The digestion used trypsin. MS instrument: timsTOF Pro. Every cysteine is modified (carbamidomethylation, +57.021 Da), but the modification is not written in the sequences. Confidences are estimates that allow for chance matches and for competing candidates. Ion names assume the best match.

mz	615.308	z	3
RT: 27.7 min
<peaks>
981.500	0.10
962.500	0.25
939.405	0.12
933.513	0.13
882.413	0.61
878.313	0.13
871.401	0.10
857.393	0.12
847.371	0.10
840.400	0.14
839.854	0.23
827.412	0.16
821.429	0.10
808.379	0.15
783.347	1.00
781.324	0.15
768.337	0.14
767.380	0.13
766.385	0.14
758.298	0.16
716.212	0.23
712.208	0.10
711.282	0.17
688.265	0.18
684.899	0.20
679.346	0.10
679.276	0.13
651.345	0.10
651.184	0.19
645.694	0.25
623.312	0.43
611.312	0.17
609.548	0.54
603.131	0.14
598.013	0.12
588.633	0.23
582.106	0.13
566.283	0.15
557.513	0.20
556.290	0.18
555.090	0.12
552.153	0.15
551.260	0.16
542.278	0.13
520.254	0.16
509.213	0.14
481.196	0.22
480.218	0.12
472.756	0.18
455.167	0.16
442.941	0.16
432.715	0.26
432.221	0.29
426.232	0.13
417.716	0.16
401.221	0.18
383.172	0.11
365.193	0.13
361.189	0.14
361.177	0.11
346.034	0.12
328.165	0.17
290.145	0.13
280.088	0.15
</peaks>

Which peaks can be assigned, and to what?
mz,ion
290.145,y2
361.189,y3
623.312,y5
783.347,y6
882.413,y7
981.500,y8
679.346,b7
766.385,b8
432.221,b9++
962.500,b10
611.312,b12++
383.172,y6-H2O++
520.254,b5-NH3
472.756,b10-H2O++

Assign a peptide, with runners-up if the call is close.
KAEHAAASPVVCYVADR
Posterior probability: 0.99
Other contenders: none close

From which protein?
Follistatin-related protein 1 (LOC110520461, A0A8C7Q2Y7, Oncorhynchus mykiss), residues 108 to 124; the same sequence is also encoded elsewhere (other genes: 3).

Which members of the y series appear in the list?
y2, y3, y5, y6, y7 and y8.